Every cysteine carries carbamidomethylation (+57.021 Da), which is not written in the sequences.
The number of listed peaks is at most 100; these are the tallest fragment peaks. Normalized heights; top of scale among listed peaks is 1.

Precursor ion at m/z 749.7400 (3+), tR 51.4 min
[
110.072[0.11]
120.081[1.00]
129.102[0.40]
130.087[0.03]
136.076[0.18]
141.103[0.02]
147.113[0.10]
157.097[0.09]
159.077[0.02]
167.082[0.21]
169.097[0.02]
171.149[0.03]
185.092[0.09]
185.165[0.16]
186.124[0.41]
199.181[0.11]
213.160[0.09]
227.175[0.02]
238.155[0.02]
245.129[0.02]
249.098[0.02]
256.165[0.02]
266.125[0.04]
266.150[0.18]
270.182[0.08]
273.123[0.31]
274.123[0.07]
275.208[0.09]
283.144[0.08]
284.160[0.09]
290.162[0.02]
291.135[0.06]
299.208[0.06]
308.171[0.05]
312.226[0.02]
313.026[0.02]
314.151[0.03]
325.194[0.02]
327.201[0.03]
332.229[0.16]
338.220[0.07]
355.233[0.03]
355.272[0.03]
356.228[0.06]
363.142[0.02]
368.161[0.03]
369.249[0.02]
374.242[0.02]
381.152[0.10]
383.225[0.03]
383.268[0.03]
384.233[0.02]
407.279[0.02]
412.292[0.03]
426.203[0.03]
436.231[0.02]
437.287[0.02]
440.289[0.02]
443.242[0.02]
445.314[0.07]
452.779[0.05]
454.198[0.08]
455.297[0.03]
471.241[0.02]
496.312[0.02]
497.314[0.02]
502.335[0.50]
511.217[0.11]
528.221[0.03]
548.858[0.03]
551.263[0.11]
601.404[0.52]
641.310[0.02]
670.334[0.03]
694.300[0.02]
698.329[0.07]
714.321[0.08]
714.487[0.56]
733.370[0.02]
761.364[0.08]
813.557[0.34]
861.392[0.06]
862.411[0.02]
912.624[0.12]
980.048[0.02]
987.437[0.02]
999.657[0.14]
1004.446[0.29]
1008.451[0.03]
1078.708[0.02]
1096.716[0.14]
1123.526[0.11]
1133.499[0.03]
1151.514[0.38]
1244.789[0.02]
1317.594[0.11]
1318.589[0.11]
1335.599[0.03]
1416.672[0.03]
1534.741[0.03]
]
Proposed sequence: [+42.0106]-TFYGLHQDFPSVVLVGLGKK (90%)
Modified residues: acetylation on the N-terminus
Chemical formula: C107H163N25O28
Share of listed intensity explained: 85%
Backbone bonds with an ion: 16 of 19
Protein: Cytosol aminopeptidase (LAP3, P28838)
Position in protein: 85-104
Protein's organism: Homo sapiens
Order taken from the database: T1-F2, L5-H6, Q7-D8
Peaks accounted for: immonium H = 110.072 | immonium F = 120.081 | y1-H2O = 129.102 | y1-NH3 = 130.087 | immonium Y = 136.076 | y1 = 147.113 | VG internal = 157.097 | PS-H2O internal = 167.082 | PS internal = 185.092 | VL-CO internal = 185.165 | GK internal = 186.124 | VL internal = 213.160 | FP internal = 245.129 | HQ internal = 266.125 | PSV-H2O internal = 266.150 | LVG internal = 270.182 | b2-H2O = 273.123 | y2 = 275.208 | PSV internal = 284.160 | b2 = 291.135 | LGK internal = 299.208 | GLH internal = 308.171 | VVL internal = 312.226 | VGLG internal = 327.201 | y3 = 332.229 | GLGK internal = 356.228 | FYG internal = 368.161 | VLVG internal = 369.249 | HQD internal = 381.152 | LVGL internal = 383.268 | y8^2+ = 407.279 | a3 = 426.203 | GLHQ internal = 436.231 | y4 = 445.314 | b3 = 454.198 | PSVVL internal = 496.312 | y5 = 502.335 | b4 = 511.217 | HQDF internal = 528.221 | y11^2+ = 548.858 | y6 = 601.404 | y7 = 714.487 | a6 = 733.370 | b6 = 761.364 | y8 = 813.557 | y9 = 912.624 | y10 = 999.657 | b8 = 1004.446 | y11-H2O = 1078.708 | y11 = 1096.716 | a9 = 1123.526 | b9-H2O = 1133.499 | b9 = 1151.514 | b11-H2O = 1317.594 | b11-H2O M+1 = 1318.589 | b11 = 1335.599 | b12-H2O = 1416.672

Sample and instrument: The analysed material came from Homo sapiens. Proteolysis: trypsin. Fragmentation | HCD.